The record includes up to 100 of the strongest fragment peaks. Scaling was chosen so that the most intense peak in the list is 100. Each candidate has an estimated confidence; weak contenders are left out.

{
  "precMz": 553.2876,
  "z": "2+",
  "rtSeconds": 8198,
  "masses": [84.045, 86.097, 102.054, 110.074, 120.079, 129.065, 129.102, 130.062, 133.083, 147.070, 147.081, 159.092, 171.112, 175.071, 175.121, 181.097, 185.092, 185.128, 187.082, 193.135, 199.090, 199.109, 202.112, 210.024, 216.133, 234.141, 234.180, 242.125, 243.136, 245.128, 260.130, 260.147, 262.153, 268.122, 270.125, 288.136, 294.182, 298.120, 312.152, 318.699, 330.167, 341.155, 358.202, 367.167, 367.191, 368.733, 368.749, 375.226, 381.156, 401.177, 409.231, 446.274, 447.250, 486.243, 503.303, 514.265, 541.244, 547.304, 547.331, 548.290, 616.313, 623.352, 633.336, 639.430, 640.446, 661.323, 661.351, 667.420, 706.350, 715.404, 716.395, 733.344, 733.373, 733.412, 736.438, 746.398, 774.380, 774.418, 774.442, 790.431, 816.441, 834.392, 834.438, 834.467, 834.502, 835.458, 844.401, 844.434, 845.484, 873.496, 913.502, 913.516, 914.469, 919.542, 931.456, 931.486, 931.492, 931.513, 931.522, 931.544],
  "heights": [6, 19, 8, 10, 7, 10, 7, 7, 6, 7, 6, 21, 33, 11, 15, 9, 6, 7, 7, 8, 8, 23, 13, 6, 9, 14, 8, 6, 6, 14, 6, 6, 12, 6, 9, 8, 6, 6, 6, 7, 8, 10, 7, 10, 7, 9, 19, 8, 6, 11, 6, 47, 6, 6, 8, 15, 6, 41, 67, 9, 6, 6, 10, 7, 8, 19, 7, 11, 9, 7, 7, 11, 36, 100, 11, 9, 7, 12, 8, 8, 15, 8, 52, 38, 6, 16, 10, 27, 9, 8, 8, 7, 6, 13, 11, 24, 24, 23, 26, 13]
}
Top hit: SSPTWTALSR, probability 99%
PTMs: none
Molecular formula: C48H76N14O16
Matched intensity: 37%
Bond coverage: 8 of 9
Precursor neutral mass: 1104.561 Da
Stretches of unproven order: none
Annotated peaks: y6 at 733.412, y5 at 547.331, y7 at 834.438, y4 at 446.274, b8 at 844.434, y8 at 931.492, imm W at 159.092, imm L/I at 86.097, y1 at 175.121, y7-H2O at 816.441, y2-NH3 at 245.128, y2 at 262.153, b2 at 175.071, b9 at 931.456, y3 at 375.226, y8-H2O at 913.502, y6-NH3 at 716.395, y3-NH3 at 358.202, y6-H2O at 715.404, y6 2+ at 367.191, int(PTWT) at 486.243, a2 at 147.081, b5-H2O at 541.244, y8-NH3 at 914.469

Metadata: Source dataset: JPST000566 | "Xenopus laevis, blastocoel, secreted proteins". The sample was taken from Xenopus laevis. Proteome analysis of blastocoel fluid from Xenopus laevis embryos to identify secreted proteins, using sensitive nanoLC-MS/MS with miniaturized spray columns. Proteolysis: trypsin.